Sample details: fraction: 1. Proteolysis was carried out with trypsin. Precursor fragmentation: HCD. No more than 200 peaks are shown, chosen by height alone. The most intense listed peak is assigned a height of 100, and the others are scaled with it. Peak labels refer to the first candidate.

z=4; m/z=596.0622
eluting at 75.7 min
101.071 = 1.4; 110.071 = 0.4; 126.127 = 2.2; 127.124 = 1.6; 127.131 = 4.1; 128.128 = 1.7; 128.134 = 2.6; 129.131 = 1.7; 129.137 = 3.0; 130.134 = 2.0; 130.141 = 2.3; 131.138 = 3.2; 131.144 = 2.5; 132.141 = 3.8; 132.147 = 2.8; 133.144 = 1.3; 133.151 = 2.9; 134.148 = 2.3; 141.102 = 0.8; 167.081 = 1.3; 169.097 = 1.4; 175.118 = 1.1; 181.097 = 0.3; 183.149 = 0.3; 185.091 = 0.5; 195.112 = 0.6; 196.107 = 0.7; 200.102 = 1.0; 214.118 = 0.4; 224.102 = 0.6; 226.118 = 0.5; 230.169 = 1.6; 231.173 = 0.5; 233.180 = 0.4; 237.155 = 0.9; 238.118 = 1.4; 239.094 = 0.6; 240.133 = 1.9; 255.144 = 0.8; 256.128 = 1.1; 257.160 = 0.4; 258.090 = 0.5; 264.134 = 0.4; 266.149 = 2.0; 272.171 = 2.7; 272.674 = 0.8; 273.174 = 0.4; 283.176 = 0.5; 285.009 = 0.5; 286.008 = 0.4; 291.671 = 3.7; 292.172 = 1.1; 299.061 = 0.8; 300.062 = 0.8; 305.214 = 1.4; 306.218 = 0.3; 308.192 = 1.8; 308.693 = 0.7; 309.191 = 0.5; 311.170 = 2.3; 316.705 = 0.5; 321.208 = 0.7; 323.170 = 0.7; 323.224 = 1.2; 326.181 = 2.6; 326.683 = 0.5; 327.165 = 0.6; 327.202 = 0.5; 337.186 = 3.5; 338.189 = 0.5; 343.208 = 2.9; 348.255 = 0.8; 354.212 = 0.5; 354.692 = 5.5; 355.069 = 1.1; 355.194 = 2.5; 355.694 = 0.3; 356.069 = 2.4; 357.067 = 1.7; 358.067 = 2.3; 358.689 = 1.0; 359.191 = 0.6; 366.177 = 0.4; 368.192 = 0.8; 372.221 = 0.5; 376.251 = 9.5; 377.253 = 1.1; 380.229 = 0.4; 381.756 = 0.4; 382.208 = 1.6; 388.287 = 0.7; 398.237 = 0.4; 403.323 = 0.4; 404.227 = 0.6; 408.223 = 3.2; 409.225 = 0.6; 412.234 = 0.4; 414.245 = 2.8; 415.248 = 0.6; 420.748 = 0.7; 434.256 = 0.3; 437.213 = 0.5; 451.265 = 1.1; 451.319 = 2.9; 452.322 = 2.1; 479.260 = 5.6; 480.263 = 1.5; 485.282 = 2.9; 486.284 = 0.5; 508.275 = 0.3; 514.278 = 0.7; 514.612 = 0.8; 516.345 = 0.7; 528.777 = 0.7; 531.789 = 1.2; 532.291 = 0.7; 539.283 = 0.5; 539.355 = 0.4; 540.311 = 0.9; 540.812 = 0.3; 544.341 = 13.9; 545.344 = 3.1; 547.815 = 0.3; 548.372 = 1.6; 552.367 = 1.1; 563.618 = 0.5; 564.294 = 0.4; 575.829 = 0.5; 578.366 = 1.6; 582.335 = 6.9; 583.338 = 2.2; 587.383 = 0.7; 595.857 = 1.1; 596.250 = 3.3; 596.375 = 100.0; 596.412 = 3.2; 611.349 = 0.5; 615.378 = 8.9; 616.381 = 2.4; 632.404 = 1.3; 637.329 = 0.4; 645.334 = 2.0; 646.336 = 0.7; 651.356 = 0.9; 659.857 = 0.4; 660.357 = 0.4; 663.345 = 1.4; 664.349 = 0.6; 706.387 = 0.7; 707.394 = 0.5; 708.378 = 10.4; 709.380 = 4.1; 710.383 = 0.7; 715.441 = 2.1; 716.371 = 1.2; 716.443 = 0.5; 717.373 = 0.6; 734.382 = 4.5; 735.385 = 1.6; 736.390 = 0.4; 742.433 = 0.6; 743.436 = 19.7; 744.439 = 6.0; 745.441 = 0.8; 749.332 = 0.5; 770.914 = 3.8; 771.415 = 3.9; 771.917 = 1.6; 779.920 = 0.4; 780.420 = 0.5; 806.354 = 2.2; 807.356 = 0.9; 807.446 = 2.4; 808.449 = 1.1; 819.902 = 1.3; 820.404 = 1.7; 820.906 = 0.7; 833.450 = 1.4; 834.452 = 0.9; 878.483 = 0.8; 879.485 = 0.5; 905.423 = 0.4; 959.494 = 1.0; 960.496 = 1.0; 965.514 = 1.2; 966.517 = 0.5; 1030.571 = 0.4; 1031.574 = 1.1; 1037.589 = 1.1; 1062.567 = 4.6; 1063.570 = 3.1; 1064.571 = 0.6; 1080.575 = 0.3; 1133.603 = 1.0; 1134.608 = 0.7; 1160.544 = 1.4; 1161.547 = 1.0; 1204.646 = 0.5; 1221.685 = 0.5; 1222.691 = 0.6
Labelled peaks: y1+ 175.118; y2+ 272.171; y3+ 343.208; y4+ 414.245; y5+ 485.282; y6+ 582.335; y6++ 291.671; y7+ 749.332; y8+ 806.354; y9+ 905.423; y12+ 1160.544; y18++ 819.902; b1+ 376.251; b3+ 544.341; b4+ 615.378; b5+ 743.436; b11+ 1221.685; y2-NH3+ 255.144; y3-NH3+ 326.181; y7-H3PO4+ 651.356; y8-H3PO4+ 708.378; y8-H3PO4++ 354.692; y9-H3PO4+ 807.446; y9-H3PO4++ 404.227; y10-H3PO4+ 878.483; y11-H3PO4+ 965.514; y12-H3PO4+ 1062.567; y12-H3PO4++ 531.789; y13-H3PO4+ 1133.603; y18-H3PO4++ 770.914; a1+ 348.255; a3+ 516.345; a4+ 587.383; a5+ 715.441; PA-CO internal 141.102; PS-H2O internal 167.081; PA internal 169.097; PS internal 185.091; PP internal 195.112; AQ internal 200.102; AAA internal 214.118; QP internal 226.118; APS-H2O internal 238.118; PAA internal 240.133; APS internal 256.128; PPA internal 266.149; PAAA internal 311.170; QPP internal 323.170; AAPS internal 327.165; PPAA internal 337.186; PSAV internal 355.194; PAAQ internal 368.192; PAAAA internal 382.208; PPAAA internal 408.223; PPAAAA internal 479.260; imm(Q) 101.071; intact tag 305.214; reporter ion 126.127; reporter ion 127.124; reporter ion 127.131; reporter ion 128.128; reporter ion 128.134; reporter ion 129.131; reporter ion 129.137; reporter ion 130.134; reporter ion 130.141; reporter ion 131.138; reporter ion 131.144; reporter ion 132.141; reporter ion 132.147; reporter ion 133.144; reporter ion 133.151; reporter ion 134.148; y2+ 13C 273.174; y6++ 13C 292.172; intact tag 13C 306.218; PPAA internal 13C 338.189; b1+ 13C 377.253; PPAAA internal 13C 409.225; y4+ 13C 415.248; PPAAAA internal 13C 480.263; y5+ 13C 486.284; y12-H3PO4++ 13C 532.291; b3+ 13C 545.344; y6+ 13C 583.338; b4+ 13C 616.381; y8-H3PO4+ 13C 709.380; y8-H3PO4+ 13C2 710.383; a5+ 13C 716.443; b5+ 13C 744.439; b5+ 13C2 745.441; y18-H3PO4++ 13C 771.415; y18-H3PO4++ 13C2 771.917; y8+ 13C 807.356; y9-H3PO4+ 13C 808.449; y18++ 13C 820.404; y18++ 13C2 820.906; y10-H3PO4+ 13C 879.485; y11-H3PO4+ 13C 966.517; y12-H3PO4+ 13C 1063.570; y12-H3PO4+ 13C2 1064.571; y13-H3PO4+ 13C 1134.608; y12+ 13C 1161.547; b11+ 13C 1222.691
Putative IDs:
* [TMTpro]-APAAQPPAAAAPSAVGS[Phospho]PAAAPR 99%
Modifications: a TMTpro tag on the N-terminus and phosphorylation on S17 | Chemical formula: C95[13C]7H167N28[15N]2O33P | Calculated mass: 2380.2225 Da | Cleavages seen: 14 of 22 | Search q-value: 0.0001 | Measured neutral mass: 2380.220 Da | Stretches of unproven order: P2-A3, P6-A11, P12-A14